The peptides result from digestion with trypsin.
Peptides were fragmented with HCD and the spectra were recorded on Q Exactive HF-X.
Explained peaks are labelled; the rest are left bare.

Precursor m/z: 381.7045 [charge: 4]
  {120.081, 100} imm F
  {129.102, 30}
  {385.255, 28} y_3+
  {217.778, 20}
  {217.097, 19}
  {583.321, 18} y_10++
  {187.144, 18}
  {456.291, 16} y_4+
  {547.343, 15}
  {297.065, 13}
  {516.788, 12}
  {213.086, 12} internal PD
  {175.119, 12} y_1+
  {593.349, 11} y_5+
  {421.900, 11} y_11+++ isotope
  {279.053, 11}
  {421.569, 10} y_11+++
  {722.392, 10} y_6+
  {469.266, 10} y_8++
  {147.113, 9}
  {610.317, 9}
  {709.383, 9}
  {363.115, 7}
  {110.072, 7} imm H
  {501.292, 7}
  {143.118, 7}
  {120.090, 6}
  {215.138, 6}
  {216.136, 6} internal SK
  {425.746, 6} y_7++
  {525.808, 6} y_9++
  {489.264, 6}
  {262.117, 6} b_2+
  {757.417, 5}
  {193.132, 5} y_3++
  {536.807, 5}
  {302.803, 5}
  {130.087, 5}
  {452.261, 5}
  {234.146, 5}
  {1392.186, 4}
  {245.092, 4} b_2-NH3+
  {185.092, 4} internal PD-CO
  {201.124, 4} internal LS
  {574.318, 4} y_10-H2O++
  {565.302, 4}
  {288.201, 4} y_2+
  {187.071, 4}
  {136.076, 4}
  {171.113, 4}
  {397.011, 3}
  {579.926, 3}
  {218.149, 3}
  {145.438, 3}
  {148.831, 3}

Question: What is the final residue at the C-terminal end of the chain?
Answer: R = arginine.

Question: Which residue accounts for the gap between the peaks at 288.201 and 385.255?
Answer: For a gap of 97.054, the match is proline (P), with residue mass 97.053.

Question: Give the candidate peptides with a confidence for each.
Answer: {"FNPDLSKEHAPIR": 0.99}

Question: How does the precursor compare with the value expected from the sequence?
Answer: The m/z calculates to 381.7046, so the error is -0.2 ppm.